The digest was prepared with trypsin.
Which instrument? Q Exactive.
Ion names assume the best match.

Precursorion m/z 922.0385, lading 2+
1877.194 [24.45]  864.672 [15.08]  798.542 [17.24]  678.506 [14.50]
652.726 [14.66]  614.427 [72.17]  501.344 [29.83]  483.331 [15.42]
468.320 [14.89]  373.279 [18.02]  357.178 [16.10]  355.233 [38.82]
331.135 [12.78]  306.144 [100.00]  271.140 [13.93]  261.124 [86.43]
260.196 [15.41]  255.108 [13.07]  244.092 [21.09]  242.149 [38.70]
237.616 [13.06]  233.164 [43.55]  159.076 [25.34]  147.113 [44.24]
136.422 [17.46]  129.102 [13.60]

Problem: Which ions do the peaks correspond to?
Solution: 129.102 (y1-H2O); 147.113 (y1); 159.076 (b2); 242.149 (int(LQ)); 244.092 (int(NE)); 260.196 (y2); 271.140 (int(NGV)); 306.144 (b3); 355.233 (int(ILQ)); 357.178 (int(NEL)); 373.279 (y3); 468.320 (int(ILQL)); 483.331 (y4-H2O); 501.344 (y4); 614.427 (y5); 798.542 (y7)

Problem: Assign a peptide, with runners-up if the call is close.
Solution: SAFINGVNELAILQLLK (confident, 99%)